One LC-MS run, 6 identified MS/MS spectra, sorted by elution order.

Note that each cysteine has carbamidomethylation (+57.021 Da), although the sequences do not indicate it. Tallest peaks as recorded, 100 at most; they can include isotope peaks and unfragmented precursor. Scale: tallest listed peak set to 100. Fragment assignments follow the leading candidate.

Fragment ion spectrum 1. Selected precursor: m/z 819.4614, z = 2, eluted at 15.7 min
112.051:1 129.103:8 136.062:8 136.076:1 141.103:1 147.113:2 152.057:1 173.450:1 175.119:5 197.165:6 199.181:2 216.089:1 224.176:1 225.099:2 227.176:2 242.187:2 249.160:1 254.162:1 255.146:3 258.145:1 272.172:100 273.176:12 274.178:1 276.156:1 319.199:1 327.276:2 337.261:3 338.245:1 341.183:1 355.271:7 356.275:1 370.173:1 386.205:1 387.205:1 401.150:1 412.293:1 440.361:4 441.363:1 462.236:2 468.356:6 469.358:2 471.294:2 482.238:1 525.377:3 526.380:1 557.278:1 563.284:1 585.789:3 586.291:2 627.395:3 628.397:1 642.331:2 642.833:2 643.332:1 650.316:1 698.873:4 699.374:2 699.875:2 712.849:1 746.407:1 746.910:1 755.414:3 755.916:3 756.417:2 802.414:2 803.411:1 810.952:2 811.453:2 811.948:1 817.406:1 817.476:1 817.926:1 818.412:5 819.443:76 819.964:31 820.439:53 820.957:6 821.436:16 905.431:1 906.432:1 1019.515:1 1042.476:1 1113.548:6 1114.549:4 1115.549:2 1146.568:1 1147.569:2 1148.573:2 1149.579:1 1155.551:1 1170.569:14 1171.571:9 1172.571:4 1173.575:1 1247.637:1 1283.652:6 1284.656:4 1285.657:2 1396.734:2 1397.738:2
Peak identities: {"147.113": "y1+", "471.294": "y5+", "627.395": "y6+", "1113.548": "y10+", "557.278": "y10++", "1170.569": "y11+", "585.789": "y11++", "1283.652": "y12+", "642.331": "y12++", "1396.734": "y13+", "698.873": "y13++", "755.414": "y14++", "242.187": "b2+", "355.271": "b3+", "468.356": "b4+", "525.377": "b5+", "746.407": "b14++", "129.103": "y1-H2O+", "224.176": "b2-H2O+", "337.261": "b3-H2O+", "338.245": "b3-NH3+", "327.276": "a3+", "440.361": "a4+", "810.952": "precursor-NH3++", "356.275": "b3+ isotope", "441.363": "a4+ isotope", "469.358": "b4+ isotope", "526.380": "b5+ isotope", "586.291": "y11++ isotope", "628.397": "y6+ isotope", "642.833": "y12++ isotope", "643.332": "y12++ 2nd isotope", "699.374": "y13++ isotope", "699.875": "y13++ 2nd isotope", "746.910": "b14++ isotope", "755.916": "y14++ isotope", "756.417": "y14++ 2nd isotope", "811.453": "precursor-NH3++ isotope", "811.948": "precursor-NH3++ 2nd isotope", "1114.549": "y10+ isotope", "1115.549": "y10+ 2nd isotope", "1171.571": "y11+ isotope", "1172.571": "y11+ 2nd isotope", "1173.575": "y11+ 3rd isotope", "1284.656": "y12+ isotope", "1285.657": "y12+ 2nd isotope", "1397.738": "y13+ isotope"}
Peptide matches:
#1 KLIIGPCNDRPGAVK | 99%
Molecular formula: C71H124N22O20S
Calculated monoisotopic mass: 1636.9083 Da
Bonds covered: 8 of 14

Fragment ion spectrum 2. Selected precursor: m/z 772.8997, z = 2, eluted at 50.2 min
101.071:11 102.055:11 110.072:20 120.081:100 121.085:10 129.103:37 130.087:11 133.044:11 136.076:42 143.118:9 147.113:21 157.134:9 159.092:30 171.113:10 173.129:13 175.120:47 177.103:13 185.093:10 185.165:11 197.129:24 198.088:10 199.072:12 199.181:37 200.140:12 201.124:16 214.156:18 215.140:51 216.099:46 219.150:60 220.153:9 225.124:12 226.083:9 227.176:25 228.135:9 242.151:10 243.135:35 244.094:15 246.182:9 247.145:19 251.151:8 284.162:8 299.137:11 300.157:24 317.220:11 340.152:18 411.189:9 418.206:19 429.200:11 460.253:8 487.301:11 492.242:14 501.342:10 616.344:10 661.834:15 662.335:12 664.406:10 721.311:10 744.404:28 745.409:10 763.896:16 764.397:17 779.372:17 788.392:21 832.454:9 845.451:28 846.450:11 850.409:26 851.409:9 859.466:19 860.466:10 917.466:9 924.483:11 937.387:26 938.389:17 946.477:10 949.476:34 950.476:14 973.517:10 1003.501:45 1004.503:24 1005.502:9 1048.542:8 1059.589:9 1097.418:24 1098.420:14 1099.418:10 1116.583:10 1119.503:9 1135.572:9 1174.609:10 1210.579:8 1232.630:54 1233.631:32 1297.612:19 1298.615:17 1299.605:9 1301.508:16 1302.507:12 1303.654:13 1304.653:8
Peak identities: {"175.120": "y1+", "859.466": "y7+", "1059.589": "y9+", "1174.609": "y10+", "1303.654": "y11+", "242.151": "b2+", "225.124": "b2-NH3+", "101.071": "a1+", "214.156": "a2+", "763.896": "precursor-H2O++", "102.055": "imm E", "764.397": "precursor-H2O++ isotope", "860.466": "y7+ isotope", "1304.653": "y11+ isotope"}
Peptide matches:
#1 QLEDSLDTQLLNR | 90%
Molecular formula: C64H109N19O25
Calculated monoisotopic mass: 1543.7842 Da
Bonds covered: 5 of 12
Probable co-eluting peptide: LEGFCSENDWMR (2+), giving b2+ 243.135, b3+ 300.157, y3+ 492.242, y5+ 721.311, y7+ 937.387, y8+ 1097.418, y10+ 1301.508

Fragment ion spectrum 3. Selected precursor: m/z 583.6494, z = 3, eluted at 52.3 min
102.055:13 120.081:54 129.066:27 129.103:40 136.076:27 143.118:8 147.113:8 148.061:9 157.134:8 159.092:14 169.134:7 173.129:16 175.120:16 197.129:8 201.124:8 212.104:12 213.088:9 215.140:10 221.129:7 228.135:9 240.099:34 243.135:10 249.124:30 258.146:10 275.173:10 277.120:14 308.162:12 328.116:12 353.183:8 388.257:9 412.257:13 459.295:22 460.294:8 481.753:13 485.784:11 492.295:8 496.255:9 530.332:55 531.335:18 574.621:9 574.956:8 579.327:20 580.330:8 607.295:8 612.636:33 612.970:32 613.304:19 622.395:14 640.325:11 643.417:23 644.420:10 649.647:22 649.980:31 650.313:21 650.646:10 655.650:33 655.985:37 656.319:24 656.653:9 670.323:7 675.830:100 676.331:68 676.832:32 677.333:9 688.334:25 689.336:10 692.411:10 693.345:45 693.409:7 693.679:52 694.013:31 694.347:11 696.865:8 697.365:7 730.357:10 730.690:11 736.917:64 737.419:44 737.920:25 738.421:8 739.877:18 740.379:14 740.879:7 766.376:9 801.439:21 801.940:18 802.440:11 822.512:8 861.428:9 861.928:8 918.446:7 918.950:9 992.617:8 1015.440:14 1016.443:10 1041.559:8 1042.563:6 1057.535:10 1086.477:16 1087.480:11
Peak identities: {"175.120": "y1+", "492.295": "y4+", "579.327": "y5+", "692.411": "y6+", "736.917": "y13++", "801.439": "y14++", "277.120": "b2+", "1057.535": "b9+", "249.124": "a2+", "102.055": "imm E", "120.081": "imm F", "580.330": "y5+ isotope", "693.409": "y6+ isotope", "737.419": "y13++ isotope", "737.920": "y13++ 2nd isotope", "738.421": "y13++ 3rd isotope", "801.940": "y14++ isotope", "802.440": "y14++ 2nd isotope"}
Peptide matches:
#1 FESLRPTPELSFAVR | 99%
Molecular formula: C80H125N21O23
Calculated monoisotopic mass: 1747.9257 Da
Bonds covered: 6 of 14

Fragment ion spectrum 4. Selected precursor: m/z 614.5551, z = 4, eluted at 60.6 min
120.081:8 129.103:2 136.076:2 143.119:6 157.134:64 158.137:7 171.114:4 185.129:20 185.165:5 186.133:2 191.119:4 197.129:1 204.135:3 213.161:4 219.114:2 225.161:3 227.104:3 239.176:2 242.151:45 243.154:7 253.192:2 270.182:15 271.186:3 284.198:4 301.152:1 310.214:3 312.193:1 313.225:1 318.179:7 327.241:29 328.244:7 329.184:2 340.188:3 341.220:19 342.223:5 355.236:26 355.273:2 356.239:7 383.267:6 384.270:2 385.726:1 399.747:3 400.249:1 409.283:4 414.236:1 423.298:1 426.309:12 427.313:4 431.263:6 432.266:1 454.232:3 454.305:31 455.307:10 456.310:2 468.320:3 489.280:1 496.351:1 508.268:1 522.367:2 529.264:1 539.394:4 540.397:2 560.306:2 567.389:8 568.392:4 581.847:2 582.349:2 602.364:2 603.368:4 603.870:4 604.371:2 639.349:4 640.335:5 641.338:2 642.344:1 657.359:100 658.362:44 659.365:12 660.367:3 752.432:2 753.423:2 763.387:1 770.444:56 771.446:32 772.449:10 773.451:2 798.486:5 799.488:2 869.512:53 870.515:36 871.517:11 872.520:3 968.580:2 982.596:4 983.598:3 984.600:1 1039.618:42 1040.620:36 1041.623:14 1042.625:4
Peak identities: {"489.280": "y4+", "602.364": "y5+", "798.486": "y7+", "399.747": "y7++", "219.114": "b2+", "191.119": "a2+", "120.081": "imm F", "136.076": "imm Y", "400.249": "y7++ isotope", "799.488": "y7+ isotope"}
Peptide matches:
#1 FANDLEEYGKVEMMPVLEGKR | 90%
Molecular formula: C108H171N27O34S2
Calculated monoisotopic mass: 2454.1923 Da
Bonds covered: 4 of 20

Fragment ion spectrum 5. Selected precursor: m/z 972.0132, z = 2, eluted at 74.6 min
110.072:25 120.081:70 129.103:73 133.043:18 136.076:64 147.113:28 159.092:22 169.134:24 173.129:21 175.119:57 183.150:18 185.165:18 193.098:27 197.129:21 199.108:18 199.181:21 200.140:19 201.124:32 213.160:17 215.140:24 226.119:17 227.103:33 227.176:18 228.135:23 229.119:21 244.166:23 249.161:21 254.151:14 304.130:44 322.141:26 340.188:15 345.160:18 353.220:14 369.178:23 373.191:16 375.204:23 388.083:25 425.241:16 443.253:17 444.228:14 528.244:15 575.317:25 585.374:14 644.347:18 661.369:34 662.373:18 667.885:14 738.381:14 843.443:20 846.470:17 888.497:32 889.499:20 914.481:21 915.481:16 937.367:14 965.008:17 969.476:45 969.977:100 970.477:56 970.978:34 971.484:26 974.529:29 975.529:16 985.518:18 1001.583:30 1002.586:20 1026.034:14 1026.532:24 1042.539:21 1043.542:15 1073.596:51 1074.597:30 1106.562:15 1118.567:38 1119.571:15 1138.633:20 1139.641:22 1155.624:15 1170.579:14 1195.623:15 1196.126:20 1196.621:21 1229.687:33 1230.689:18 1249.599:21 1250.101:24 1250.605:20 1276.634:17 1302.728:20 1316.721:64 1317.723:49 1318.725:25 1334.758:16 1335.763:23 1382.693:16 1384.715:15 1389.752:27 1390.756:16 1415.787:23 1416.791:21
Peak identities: {"175.119": "y1+", "575.317": "y5+", "846.470": "y8+", "974.529": "y9+", "1073.596": "y10+", "1229.687": "y12+", "1316.721": "y13+", "1415.787": "y14+", "528.244": "b5+", "975.529": "y9+ isotope", "1074.597": "y10+ isotope", "1230.689": "y12+ isotope", "1317.723": "y13+ isotope", "1318.725": "y13+ 2nd isotope", "1416.791": "y14+ isotope"}
Peptide matches:
#1 LGNNEVSGVVQTAVSEALR | 90%
Molecular formula: C81H139N25O30
Calculated monoisotopic mass: 1942.0120 Da
Bonds covered: 8 of 18

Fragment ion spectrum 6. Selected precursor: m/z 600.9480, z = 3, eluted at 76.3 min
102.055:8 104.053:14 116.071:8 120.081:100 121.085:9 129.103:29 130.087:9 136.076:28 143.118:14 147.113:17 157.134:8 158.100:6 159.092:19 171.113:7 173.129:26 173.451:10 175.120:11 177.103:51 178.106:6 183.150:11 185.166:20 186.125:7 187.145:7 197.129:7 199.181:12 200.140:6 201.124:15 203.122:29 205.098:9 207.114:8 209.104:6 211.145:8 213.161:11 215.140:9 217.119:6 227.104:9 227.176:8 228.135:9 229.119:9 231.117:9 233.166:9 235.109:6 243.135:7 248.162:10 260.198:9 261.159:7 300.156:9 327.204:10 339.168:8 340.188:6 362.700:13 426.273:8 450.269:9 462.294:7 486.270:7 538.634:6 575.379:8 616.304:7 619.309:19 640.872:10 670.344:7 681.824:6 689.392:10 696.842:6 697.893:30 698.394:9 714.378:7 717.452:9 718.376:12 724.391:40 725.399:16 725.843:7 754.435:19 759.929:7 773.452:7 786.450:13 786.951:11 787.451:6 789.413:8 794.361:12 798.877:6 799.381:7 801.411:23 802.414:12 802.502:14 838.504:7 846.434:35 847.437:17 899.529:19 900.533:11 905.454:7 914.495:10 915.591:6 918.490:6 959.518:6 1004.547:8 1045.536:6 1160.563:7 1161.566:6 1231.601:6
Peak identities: {"147.113": "y1+", "248.162": "y2+", "486.270": "y4+", "714.378": "y6+", "801.411": "y7+", "914.495": "y8+", "1045.536": "y9+", "1160.563": "y10+", "1231.601": "y11+", "616.304": "y11++", "681.824": "y12++", "798.877": "y14++", "205.098": "b2+", "129.103": "y1-H2O+", "130.087": "y1-NH3+", "116.071": "y2-NH3++", "177.103": "a2+", "102.055": "imm E", "104.053": "imm M", "120.081": "imm F", "121.085": "imm F isotope", "178.106": "a2+ isotope", "799.381": "y14++ isotope", "802.414": "y7+ isotope", "1161.566": "y10+ isotope"}
Peptide matches:
#1 GFFSMADMLSEVTHTK | 99%
Molecular formula: C79H121N19O25S2
Calculated monoisotopic mass: 1799.8222 Da
Bonds covered: 11 of 15

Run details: Experimental condition: organism: mouse cecal microbiota; treatment: 100% U-13C glucose labelling; medium: deoxygenated M9 medium with 0.3 g/L sodium thioglycolate; setting: anaerobic incubation. Peptides were generated by digestion with trypsin. MS2 spectra: HCD, acquired on Orbitrap Fusion Lumos.